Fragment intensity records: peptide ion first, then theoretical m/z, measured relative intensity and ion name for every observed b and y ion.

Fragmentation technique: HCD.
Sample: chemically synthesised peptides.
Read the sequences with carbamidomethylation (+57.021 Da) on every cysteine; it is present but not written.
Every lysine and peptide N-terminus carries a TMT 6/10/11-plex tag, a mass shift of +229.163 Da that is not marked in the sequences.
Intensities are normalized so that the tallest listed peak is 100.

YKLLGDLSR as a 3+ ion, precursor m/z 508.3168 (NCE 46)
<peaks>
1148.708  2 = b6
773.452  16 = y7
660.367  15 = y6
574.858  69 = b6²⁺
565.858  4 = y8²⁺
547.283  18 = y5
517.344  8 = b5²⁺
490.262  4 = y4
488.833  8 = b4²⁺
432.291  29 = b3²⁺
393.234  22 = b1
375.749  27 = b2²⁺
375.235  100 = y3
262.151  12 = y2
175.119  84 = y1
</peaks>

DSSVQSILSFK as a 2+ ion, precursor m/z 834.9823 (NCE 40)
<peaks>
1324.767  3 = y10
1293.689  1 = b10
1237.735  2 = y9
1150.703  3 = y8
1146.620  7 = b9
1059.588  19 = b8
1051.635  12 = y7
946.504  29 = b7
923.576  22 = y6
836.544  16 = y5
833.420  76 = b6
746.388  65 = b5
723.460  54 = y4
618.330  63 = b4
610.376  80 = y3
523.344  48 = y2
519.261  100 = b3
432.229  42 = b2
376.276  81 = y1
345.197  73 = b1
</peaks>

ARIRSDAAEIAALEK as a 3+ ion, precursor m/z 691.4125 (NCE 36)
<peaks>
1144.677  16 = y9
928.553  6 = b6
886.515  3 = y14²⁺
873.561  20 = y6
848.981  16 = b14²⁺
784.460  9 = b13²⁺
760.477  45 = y5
727.917  30 = b12²⁺
692.399  50 = b11²⁺
689.440  49 = y4
656.880  19 = b10²⁺
618.402  41 = y3
600.338  69 = b9²⁺
535.817  13 = b8²⁺
505.318  52 = y2
500.298  8 = b7²⁺
464.780  100 = b6²⁺
457.308  3 = b2
407.266  4 = b5²⁺
376.276  69 = y1
363.750  11 = b4²⁺
301.207  4 = b1
</peaks>

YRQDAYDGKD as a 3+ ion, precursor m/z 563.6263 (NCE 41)
<peaks>
1198.569  9 = b8
1141.548  16 = b7
1140.537  2 = y8
1026.521  4 = b6
1012.478  4 = y7
897.452  24 = y6
863.457  5 = b5
826.414  20 = y5
792.420  18 = b4
663.351  49 = y4
648.823  1 = y9²⁺
599.788  4 = b8²⁺
571.277  52 = b7²⁺
570.772  3 = y8²⁺
549.335  31 = b2
548.324  86 = y3
513.764  6 = b6²⁺
491.303  9 = y2
432.232  10 = b5²⁺
396.714  100 = b4²⁺
393.234  10 = b1
339.200  5 = b3²⁺
275.171  14 = b2²⁺
134.045  2 = y1
</peaks>

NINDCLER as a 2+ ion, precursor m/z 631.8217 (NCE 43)
<peaks>
959.482  2 = b6
919.430  4 = y7
846.398  14 = b5
806.346  5 = y6
692.303  4 = y5
686.367  38 = b4
577.276  45 = y4
571.340  13 = b3
457.297  20 = b2
417.246  5 = y3
344.213  58 = b1
304.162  8 = y2
175.119  100 = y1
</peaks>

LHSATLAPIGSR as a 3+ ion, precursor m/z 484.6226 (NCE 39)
<peaks>
923.551  1 = b7
885.515  3 = y9
852.514  3 = b6
814.478  10 = y8
739.430  13 = b5
713.430  13 = y7
639.374  3 = b11²⁺
638.382  12 = b4
600.346  35 = y6
567.345  12 = b3
529.309  100 = y5
480.313  32 = b2
432.257  25 = y4
426.761  4 = b6²⁺
370.219  34 = b5²⁺
343.254  30 = b1
319.695  38 = b4²⁺
319.172  31 = y3
300.677  1 = y6²⁺
284.176  60 = b3²⁺
265.158  29 = y5²⁺
262.151  3 = y2
240.660  43 = b2²⁺
175.119  14 = y1
</peaks>

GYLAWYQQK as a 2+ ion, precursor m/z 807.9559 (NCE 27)
<peaks>
1328.720  7 = y8
1239.636  10 = b8
1165.657  18 = y7
1111.577  18 = b7
1052.573  43 = y6
983.519  27 = b6
981.536  52 = y5
820.456  66 = b5
795.456  80 = y4
634.376  100 = b4
632.393  50 = y3
563.339  70 = b3
504.334  45 = y2
450.255  53 = b2
376.276  63 = y1
287.192  24 = b1
</peaks>

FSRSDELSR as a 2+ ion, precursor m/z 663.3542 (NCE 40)
<peaks>
1064.557  5 = b7
951.473  15 = b6
862.438  3 = y7
822.431  38 = b5
707.404  4 = b4
706.337  11 = y6
620.372  7 = b3
576.298  15 = b8²⁺
532.782  5 = b7²⁺
504.278  52 = y4
476.240  13 = b6²⁺
475.239  3 = y8²⁺
464.271  5 = b2
411.719  32 = b5²⁺
377.239  11 = b1
375.235  22 = y3
262.151  9 = y2
175.119  100 = y1
</peaks>

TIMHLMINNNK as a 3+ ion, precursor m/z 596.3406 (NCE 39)
<peaks>
962.529  5 = y6
956.526  1 = b6
831.489  10 = y5
825.485  4 = b5
718.405  24 = y4
712.401  27 = b4
604.362  15 = y3
575.342  83 = b3
490.319  14 = y2
478.767  5 = b6²⁺
444.302  22 = b2
413.246  34 = b5²⁺
376.276  15 = y1
356.704  100 = b4²⁺
331.218  6 = b1
</peaks>

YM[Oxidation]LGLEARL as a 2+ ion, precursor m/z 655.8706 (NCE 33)
<peaks>
952.501  17 = b6
823.459  6 = b5
710.374  6 = b4
658.388  11 = y6
590.323  17 = b8²⁺
540.269  6 = b2
393.234  22 = b1
359.240  100 = y3
</peaks>

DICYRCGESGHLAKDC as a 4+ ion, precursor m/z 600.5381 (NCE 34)
<peaks>
874.906  3 = b13²⁺
839.387  3 = b12²⁺
835.455  18 = y5
782.845  38 = b11²⁺
722.370  43 = y4
714.316  100 = b10²⁺
685.805  12 = b9²⁺
651.333  23 = y3
642.289  12 = b8²⁺
618.312  5 = b3
583.606  3 = b13³⁺
577.768  3 = b7²⁺
559.927  3 = b12³⁺
558.787  2 = y8²⁺
522.233  22 = b11³⁺
486.760  4 = y6²⁺
469.242  4 = b5²⁺
458.281  5 = b2
418.231  2 = y5²⁺
345.197  18 = b1
294.075  2 = y2
179.048  21 = y1
</peaks>